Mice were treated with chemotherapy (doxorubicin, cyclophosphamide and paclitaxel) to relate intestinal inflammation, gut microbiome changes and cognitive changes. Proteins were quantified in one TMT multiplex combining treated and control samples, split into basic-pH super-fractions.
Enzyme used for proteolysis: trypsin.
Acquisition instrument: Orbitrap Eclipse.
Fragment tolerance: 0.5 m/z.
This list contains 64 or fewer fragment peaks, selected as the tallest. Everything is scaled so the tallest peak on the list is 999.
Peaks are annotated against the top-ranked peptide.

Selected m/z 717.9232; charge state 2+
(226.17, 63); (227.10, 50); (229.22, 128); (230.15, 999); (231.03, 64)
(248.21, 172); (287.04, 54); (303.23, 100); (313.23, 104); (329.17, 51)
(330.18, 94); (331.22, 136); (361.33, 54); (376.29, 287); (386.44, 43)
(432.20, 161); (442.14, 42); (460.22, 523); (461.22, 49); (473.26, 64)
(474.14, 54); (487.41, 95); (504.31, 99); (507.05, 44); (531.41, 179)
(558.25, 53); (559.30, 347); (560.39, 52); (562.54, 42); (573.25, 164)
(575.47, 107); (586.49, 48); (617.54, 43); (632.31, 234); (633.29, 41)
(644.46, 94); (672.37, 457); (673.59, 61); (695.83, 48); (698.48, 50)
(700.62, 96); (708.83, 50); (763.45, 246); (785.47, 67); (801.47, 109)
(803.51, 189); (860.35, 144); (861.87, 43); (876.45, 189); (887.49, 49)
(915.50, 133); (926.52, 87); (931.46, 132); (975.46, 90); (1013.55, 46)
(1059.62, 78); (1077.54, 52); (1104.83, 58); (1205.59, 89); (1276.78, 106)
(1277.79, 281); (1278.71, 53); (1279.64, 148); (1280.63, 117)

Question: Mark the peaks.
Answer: 376.29 y1; 504.31 y2; 575.47 y3; 632.31 y4; 763.45 y5; 876.45 y6; 975.46 y7; 331.22 b1; 460.22 b2; 559.30 b3; 672.37 b4; 803.51 b5; 860.35 b6; 931.46 b7; 1059.62 b8; 558.25 y3-NH3; 442.14 b2-H2O; 785.47 b5-H2O; 303.23 a1; 432.20 a2; 531.41 a3; 461.22 b2 iso1; 560.39 b3 iso1; 633.29 y4 iso1

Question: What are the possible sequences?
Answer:
* (tmt)-TEVLMGAQK(tmt) (99%)